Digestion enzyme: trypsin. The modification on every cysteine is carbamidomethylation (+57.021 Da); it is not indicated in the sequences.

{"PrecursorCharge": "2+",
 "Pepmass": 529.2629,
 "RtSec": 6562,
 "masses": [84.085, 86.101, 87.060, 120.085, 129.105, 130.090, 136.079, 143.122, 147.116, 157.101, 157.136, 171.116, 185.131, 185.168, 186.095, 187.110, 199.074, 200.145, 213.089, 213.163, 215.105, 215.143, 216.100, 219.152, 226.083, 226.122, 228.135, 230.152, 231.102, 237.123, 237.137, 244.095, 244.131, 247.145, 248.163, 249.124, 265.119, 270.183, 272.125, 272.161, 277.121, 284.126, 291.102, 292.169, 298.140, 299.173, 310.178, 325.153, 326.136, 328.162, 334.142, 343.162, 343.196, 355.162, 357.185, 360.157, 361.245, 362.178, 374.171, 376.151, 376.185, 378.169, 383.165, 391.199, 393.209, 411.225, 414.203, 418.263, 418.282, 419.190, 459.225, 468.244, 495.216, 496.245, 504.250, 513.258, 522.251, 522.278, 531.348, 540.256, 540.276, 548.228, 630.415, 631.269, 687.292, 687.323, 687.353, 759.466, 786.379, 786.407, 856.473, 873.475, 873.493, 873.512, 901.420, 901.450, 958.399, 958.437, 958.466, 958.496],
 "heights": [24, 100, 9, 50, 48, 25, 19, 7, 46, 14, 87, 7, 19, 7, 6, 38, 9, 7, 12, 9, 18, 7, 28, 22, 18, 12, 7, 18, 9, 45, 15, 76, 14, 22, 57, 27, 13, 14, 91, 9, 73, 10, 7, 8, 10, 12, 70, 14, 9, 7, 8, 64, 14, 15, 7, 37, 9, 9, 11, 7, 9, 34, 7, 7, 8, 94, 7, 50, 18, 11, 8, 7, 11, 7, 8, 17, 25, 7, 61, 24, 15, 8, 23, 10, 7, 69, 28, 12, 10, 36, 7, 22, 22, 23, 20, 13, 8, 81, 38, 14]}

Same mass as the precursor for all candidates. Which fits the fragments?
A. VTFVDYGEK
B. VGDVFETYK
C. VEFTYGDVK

B, peptide VGDVFETYK. b and y ions that find a matching peak: 2 for A, 8 for B and 2 for C.

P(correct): 0.99
Interpreted peaks:
* 136.079 = Imm-Y
* 244.131 = a3
* 272.125 = b3
* 292.169 = y2-H2O
* 310.178 = y2
* 360.157 = int(FET-H2O)
* 376.185 = int(VFE)
* 378.169 = int(FET)
* 393.209 = y3-H2O
* 411.225 = y3
* 419.190 = int(GDVF)
* 522.251 = y4-H2O
* 540.276 = y4
* 687.323 = y5
* 786.407 = y6
* 901.420 = y7
* 958.437 = y8